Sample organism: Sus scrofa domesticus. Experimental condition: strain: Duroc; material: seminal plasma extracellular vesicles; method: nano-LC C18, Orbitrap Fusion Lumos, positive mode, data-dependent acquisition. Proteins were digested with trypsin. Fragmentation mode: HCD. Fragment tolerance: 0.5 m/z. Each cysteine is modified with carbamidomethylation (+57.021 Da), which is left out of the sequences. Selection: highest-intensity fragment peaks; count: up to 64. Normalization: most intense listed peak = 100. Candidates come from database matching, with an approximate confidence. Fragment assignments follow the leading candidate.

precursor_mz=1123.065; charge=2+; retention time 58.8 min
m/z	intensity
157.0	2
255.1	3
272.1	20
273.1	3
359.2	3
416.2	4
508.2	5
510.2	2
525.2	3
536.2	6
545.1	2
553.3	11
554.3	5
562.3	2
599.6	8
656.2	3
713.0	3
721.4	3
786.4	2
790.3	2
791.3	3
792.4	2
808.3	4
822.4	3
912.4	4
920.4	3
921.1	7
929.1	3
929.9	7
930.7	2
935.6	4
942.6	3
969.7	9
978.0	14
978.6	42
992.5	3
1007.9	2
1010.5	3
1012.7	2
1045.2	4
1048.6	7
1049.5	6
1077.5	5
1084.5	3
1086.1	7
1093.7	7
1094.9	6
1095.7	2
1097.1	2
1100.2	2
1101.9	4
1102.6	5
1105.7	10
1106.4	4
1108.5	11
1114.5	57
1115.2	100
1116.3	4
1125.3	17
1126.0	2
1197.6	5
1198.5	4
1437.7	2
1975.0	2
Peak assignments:
- b2-17, 255.1
- b2, 272.1
- b3, 359.2
- b4, 416.2
- a5, 525.2
- b5-17, 536.2
- y5-17, 545.1
- b5, 553.3
- y5, 562.3
- b7, 721.4
- b8-18, 790.3
- b8-17, 791.3
- b8, 808.3
- y7, 822.4
- y8, 935.6
- b17^2, 978.0
- y19^2, 1045.2
- y9, 1048.6
- y9 isotope, 1049.5
- p-18^2, 1114.5
- b11, 1197.6
- b11 isotope, 1198.5
- y12, 1437.7
Peptide matches:
1. RDSGHPASPYEIIFLRDSQG, 90%
PTMs: none
Bond coverage: 12 of 19
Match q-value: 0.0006
Observed mass: 2244.115 Da